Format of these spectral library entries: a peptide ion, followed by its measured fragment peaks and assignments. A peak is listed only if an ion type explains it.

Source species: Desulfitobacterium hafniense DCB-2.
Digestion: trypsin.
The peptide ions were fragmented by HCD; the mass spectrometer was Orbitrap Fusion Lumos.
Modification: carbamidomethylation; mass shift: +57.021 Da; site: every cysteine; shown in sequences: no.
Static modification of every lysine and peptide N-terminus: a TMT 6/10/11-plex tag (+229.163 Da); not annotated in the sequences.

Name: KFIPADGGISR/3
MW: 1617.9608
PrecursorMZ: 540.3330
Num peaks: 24
120.083 3 imm. F
141.104 7 internal-PA-CO
158.095 14 y1-NH3
169.100 4 internal-PA
175.122 34 y1
230.174 32 tag ion
245.128 13 y2-NH3
262.155 5 y2
284.129 13 internal-PAD
294.223 62 b1^2
367.758 100 b2^2
386.708 4 y8^2
398.174 4 internal-PADGG
424.301 43 b3^2
489.286 55 y5
565.862 11 b6^2
587.438 6 b1
594.373 4 b7^2
604.315 6 y6
622.885 9 b8^2
623.386 9 b8^2+i
675.353 6 y7
734.509 5 b2
772.407 43 y8
Estimated confidence: near certain, 99%